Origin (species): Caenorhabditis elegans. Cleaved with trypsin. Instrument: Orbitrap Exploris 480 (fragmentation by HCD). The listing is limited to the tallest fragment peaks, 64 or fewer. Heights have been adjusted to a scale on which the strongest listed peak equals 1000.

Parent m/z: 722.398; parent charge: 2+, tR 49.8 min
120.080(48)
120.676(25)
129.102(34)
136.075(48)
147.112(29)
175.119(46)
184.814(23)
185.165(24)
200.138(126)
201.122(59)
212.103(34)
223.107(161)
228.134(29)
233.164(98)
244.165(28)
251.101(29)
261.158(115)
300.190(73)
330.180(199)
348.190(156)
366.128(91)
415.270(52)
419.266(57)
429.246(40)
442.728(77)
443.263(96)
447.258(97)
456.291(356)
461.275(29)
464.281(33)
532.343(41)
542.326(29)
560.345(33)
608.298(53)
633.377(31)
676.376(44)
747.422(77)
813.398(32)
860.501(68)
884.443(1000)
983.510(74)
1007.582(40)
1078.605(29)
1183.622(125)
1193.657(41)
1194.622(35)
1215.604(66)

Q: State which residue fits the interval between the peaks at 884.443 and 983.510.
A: It works out to 99.067, which fits valine (V) (residue mass 99.068).

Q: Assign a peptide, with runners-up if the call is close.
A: IFSLVPSEDPAIR
P(correct): 99%

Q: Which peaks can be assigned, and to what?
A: {"120.080": "imm. F", "175.119": "y1", "201.122": "int SL", "233.164": "a2", "261.158": "b2", "300.190": "int SLV", "330.180": "b3-H2O", "348.190": "b3", "442.728": "y8²⁺", "443.263": "b4-H2O", "447.258": "int FSLV", "456.291": "y4", "461.275": "b4", "532.343": "a5", "542.326": "b5-H2O", "560.345": "b5", "884.443": "y8", "983.510": "y9", "1183.622": "y11"}